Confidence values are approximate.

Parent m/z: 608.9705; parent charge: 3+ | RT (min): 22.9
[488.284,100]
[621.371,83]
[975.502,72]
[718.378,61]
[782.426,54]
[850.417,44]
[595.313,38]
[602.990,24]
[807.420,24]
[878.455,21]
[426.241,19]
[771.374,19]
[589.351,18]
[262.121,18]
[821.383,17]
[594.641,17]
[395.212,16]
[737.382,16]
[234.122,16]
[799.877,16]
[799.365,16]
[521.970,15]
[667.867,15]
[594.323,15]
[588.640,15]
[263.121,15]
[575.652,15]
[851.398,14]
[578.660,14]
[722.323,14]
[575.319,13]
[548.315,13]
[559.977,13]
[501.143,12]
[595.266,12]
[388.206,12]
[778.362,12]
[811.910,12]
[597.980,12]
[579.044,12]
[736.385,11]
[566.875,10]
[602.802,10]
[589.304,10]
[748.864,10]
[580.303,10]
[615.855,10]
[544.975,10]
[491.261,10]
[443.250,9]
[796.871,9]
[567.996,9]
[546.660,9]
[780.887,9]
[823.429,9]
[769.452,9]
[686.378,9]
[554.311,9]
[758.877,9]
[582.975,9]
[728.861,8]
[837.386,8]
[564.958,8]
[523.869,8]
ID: TC(cam)KTSGSKPAADIRWF
How sure: 0.99
Other candidates: none in contention
PTMs: carbamidomethylation on C2 | Theoretical neutral mass: 1823.8989 Da | Precursor mass error: -5.0 ppm | Explained intensity: 40% | Bond coverage: 10 of 15 | Source protein: Cell adhesion molecule 2 (CADM2, Q8N3J6) | Position in protein: 145-160 | Measured neutral mass: 1823.890 Da
Fragment matches:
[488.284,100] <?>
[621.371,83] <y4>
[975.502,72] <y8>
[718.378,61] <y13^2>
[782.426,54] <y14^2>
[850.417,44] <b8>
[595.313,38] <?>
[602.990,24] <prec-H2O^3>
[807.420,24] <y6>
[878.455,21] <y7>
[426.241,19] <?>
[771.374,19] <?>
[589.351,18] <?>
[262.121,18] <?>
[821.383,17] <?>
[594.641,17] <?>
[395.212,16] <y6-H2O^2>
[737.382,16] <b14^2>
[234.122,16] <?>
[799.877,16] <?>
[799.365,16] <?>
[521.970,15] <?>
[667.867,15] <y12^2>
[594.323,15] <?>
[588.640,15] <?>
[263.121,15] <?>
[575.652,15] <?>
[851.398,14] <?>
[578.660,14] <?>
[722.323,14] <b7>
[575.319,13] <?>
[548.315,13] <?>
[559.977,13] <?>
[501.143,12] <?>
[595.266,12] <?>
[388.206,12] <?>
[778.362,12] <?>
[811.910,12] <?>
[597.980,12] <?>
[579.044,12] <?>
[736.385,11] <y5>
[566.875,10] <?>
[602.802,10] <b12^2>
[589.304,10] <?>
[748.864,10] <?>
[580.303,10] <?>
[615.855,10] <?>
[544.975,10] <?>
[491.261,10] <?>
[443.250,9] <?>
[796.871,9] <?>
[567.996,9] <?>
[546.660,9] <?>
[780.887,9] <?>
[823.429,9] <?>
[769.452,9] <?>
[686.378,9] <?>
[554.311,9] <?>
[758.877,9] <?>
[582.975,9] <?>
[728.861,8] <b14-NH3^2>
[837.386,8] <?>
[564.958,8] <?>
[523.869,8] <?>

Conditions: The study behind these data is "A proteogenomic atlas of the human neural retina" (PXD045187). The sample is from Homo sapiens. The proteins underwent chymotrypsin digestion. The experiment used timsTOF Pro 2 as its mass spectrometer.